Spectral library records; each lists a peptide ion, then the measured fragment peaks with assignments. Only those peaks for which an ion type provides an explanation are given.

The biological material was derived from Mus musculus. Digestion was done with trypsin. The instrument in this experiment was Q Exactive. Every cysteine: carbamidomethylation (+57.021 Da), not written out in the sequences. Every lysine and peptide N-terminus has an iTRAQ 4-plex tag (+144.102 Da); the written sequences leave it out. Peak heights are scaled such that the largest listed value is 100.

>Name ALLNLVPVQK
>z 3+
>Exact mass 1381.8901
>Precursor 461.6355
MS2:
1. 145.109 / 18 (whole tag)
2. 169.134 / 19 (VP-28 internal)
3. 188.151 / 4 (a1)
4. 197.128 / 7 (VP internal)
5. 216.146 / 10 (b1)
6. 291.215 / 70 (y1)
7. 301.235 / 3 (a2)
8. 308.200 / 7 (y4^2+)
9. 325.187 / 3 (PVQ internal)
10. 329.230 / 21 (b2)
11. 401.263 / 13 (y2-18)
12. 402.246 / 28 (y2-17)
13. 414.320 / 7 (a3)
14. 419.273 / 23 (y2)
15. 442.314 / 31 (b3)
16. 518.342 / 17 (y3)
17. 528.363 / 7 (a4)
18. 556.357 / 100 (b4)
19. 615.395 / 49 (y4)
20. 641.447 / 7 (a5)
21. 669.442 / 31 (b5)
$$$$
Confidence in the match: 0.99

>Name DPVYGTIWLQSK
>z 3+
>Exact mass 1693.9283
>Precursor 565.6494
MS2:
1. 136.076 / 35 (imm. Y)
2. 145.109 / 31 (whole tag)
3. 159.092 / 97 (imm. W)
4. 232.140 / 22 (a1)
5. 260.137 / 19 (b1)
6. 291.215 / 100 (y1)
7. 378.247 / 100 (y2)
8. 456.258 / 44 (b3)
9. 488.296 / 20 (y3-18)
10. 489.279 / 49 (y3-17)
11. 506.306 / 34 (y3)
12. 619.322 / 20 (b4)
13. 619.390 / 38 (y4)
14. 676.343 / 21 (b5)
15. 759.380 / 64 (b6-18)
16. 777.390 / 27 (b6)
17. 805.471 / 20 (y5)
18. 872.461 / 21 (b7-18)
19. 890.474 / 11 (b7)
$$$$
Confidence in the match: 0.99